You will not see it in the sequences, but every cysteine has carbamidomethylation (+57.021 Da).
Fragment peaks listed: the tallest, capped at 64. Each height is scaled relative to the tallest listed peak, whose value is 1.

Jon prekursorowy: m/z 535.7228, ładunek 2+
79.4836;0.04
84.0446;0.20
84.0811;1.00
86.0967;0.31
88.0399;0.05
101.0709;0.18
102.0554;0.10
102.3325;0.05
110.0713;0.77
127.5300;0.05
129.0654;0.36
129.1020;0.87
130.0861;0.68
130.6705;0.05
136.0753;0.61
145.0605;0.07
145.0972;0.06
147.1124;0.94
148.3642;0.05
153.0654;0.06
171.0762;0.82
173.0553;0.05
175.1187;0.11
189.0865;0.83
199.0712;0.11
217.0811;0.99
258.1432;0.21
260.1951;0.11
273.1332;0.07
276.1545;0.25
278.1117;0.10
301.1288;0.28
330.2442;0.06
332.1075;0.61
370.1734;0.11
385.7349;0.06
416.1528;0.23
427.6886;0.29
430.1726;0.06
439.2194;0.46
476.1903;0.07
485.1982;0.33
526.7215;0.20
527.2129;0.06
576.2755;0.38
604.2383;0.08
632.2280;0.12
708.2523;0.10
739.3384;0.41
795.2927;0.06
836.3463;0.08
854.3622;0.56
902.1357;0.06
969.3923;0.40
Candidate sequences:
  TDDYHYEK: 99%
Modified residues: none
Chemical formula: C47H63N11O18
Explained intensity: 82%
Backbone bonds with an ion: 7 of 7
Precursor neutral mass: 1069.431 Da
Peaks accounted for: imm E-H2O = 84.0446, imm K-NH3 = 84.0811, imm D = 88.0399, imm E = 102.0554, imm H = 110.0713, y1-H2O = 129.1020, y1-NH3 = 130.0861, imm Y = 136.0753, y1 = 147.1124, a2 = 189.0865, b2-H2O = 199.0712, b2 = 217.0811, y2-H2O = 258.1432, internal YH-CO = 273.1332, y2 = 276.1545, internal YH = 301.1288, b3 = 332.1075, y5²⁺ = 370.1734, internal DYH = 416.1528, y6²⁺ = 427.6886, internal HYE = 430.1726, y3 = 439.2194, y7-H2O²⁺ = 476.1903, y7²⁺ = 485.1982, precursor-H2O²⁺ = 526.7215, precursor-NH3²⁺ = 527.2129, y4 = 576.2755, a5 = 604.2383, b5 = 632.2280, y5 = 739.3384, b6 = 795.2927, y6 = 854.3622, y7 = 969.3923

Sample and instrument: This one is from Homo sapiens. Note that fragmentation was by HCD.